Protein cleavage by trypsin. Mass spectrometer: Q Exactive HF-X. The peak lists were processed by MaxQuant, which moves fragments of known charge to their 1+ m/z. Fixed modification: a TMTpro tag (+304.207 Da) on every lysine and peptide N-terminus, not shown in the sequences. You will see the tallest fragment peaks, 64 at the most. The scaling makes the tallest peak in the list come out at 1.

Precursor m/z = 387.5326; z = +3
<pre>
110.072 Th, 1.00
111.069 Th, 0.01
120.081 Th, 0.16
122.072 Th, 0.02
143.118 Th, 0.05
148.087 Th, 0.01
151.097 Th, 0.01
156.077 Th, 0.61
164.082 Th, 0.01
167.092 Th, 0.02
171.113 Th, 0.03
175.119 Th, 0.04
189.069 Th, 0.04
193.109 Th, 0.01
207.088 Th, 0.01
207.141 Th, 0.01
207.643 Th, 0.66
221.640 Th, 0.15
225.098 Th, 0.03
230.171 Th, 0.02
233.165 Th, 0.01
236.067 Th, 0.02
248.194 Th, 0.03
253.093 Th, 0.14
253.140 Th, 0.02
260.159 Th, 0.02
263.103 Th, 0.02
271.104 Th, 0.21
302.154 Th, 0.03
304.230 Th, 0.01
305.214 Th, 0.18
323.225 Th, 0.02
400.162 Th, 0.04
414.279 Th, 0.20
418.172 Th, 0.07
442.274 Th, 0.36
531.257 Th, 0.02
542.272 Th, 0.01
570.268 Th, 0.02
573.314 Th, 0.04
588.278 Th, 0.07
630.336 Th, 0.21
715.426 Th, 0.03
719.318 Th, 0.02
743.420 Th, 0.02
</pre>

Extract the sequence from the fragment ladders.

Precursor (3+) at m/z 387.5326: neutral mass 1159.576 Da.

Beginning at water plus a proton (19.018), read the y ions from the C-terminus:
y1 156.077: +137.059 = H
y2 271.104: +115.027 = D
y3 418.172: +147.068 = F
y4 531.257: +113.085 = L/I
y5 588.278: +57.021 = G
y6 719.318: +131.040 = M
Spacing between the final y ion and MH+: 441.27 = H with the terminal +304.21

Series: b; read from: N-terminus; start: a proton (1.007):
b1 442.274: +441.267 = H with the terminal +304.21
b2 573.314: +131.040 = M
b3 630.336: +57.022 = G
b4 743.420: +113.084 = L/I
Last b ion to MH+ minus water: 399.15 = residues left unassigned

Record: peptide HMGLFDH, matched; mass 1159.577 Da, calculated. Telling L from I takes more than these masses.

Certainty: very high
Peaks accounted for:
ion	m/z
H immonium	110.072
y1	156.077
b1	442.274
y2	271.104
b3	630.336
a1	414.279
whole tag	305.214
F immonium	120.081
b1²⁺	221.640
y2-H2O	253.093
y3	418.172
y5	588.278
internal GL-CO	143.118
internal MG	189.069
y3-H2O	400.162
b2	573.314
a4	715.426
internal GL	171.113
internal MGL	302.154
y4	531.257
internal FD	263.103
y5-H2O	570.268
b4	743.420
y6	719.318